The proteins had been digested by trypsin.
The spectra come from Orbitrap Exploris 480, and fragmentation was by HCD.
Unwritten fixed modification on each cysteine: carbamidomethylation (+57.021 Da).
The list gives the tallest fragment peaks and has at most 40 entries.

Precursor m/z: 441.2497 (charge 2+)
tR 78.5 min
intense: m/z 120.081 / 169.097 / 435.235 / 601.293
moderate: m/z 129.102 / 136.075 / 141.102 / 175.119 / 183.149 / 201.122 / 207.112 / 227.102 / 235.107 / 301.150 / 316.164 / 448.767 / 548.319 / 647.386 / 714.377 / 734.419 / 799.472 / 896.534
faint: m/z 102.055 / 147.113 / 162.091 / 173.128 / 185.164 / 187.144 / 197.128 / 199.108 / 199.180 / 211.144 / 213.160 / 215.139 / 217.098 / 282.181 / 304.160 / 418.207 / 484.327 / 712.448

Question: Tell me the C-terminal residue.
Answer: Arginine [R].

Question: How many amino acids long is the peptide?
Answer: Peptide length = 7 residues.

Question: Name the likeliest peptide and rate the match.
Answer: FSVLPYR (confident)

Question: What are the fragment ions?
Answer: 120.081 imm(F); 136.075 imm(Y); 175.119 y1; 183.149 LP-CO internal; 185.164 VL-CO internal; 207.112 a2; 211.144 LP internal; 213.160 VL internal; 217.098 b2-H2O; 235.107 b2; 316.164 b3-H2O; 418.207 y3-NH3; 435.235 y3; 548.319 y4; 647.386 y5; 734.419 y6

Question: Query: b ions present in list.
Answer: b2.

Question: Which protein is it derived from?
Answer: HTH cro/C1-type domain-containing protein (RL3948A, Q1MC92, Rhizobium johnstonii), residues 141 to 147.

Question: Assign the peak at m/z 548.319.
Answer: The identity of the m/z 548.319 peak is y4: the last 4 residues (LPYR), charge 1+.